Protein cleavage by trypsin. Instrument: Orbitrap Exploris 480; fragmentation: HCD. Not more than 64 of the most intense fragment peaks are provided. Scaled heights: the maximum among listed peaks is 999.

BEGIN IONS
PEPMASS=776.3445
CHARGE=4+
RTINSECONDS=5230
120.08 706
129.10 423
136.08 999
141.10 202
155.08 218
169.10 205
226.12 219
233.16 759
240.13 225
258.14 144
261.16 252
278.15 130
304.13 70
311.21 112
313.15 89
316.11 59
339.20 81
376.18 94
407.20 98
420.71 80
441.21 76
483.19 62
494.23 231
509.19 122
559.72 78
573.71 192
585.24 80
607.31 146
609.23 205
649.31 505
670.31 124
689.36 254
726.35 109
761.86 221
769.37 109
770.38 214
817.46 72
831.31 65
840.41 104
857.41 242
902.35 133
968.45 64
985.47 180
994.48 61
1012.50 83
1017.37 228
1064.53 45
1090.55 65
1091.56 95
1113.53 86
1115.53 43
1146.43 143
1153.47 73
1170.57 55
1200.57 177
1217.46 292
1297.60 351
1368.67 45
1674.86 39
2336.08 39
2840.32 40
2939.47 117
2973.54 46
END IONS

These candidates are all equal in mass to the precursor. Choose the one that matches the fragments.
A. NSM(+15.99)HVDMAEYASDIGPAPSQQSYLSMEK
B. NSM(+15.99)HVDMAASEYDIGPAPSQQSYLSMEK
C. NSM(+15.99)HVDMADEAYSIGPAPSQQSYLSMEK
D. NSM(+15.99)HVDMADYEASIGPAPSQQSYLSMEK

NSM(+15.99)HVDMADEAYSIGPAPSQQSYLSMEK, labeled C.

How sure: 0.95
Peaks accounted for:
y1-H2O	129.10
immonium Y	136.08
int(PA-CO)	141.10
int(GP)	155.08
int(PA)	169.10
int(GPA)	226.12
y2-H2O	258.14
int(PSQ)	313.15
int(ADE)	316.11
int(IGPA)	339.20
y3	407.20
int(PSQQ)	441.21
y4	494.23
b9²⁺	509.19
b10²⁺	573.71
b5	585.24
y5	607.31
b11²⁺	609.23
y11²⁺	649.31
y14²⁺	761.86
y6	770.38
b7	831.31
y7	857.41
b8	902.35
y8-NH3	968.45
y8	985.47
b9	1017.37
y9	1113.53
b10	1146.43
b11-CH4SO	1153.47
y10	1200.57
b11	1217.46
y11	1297.60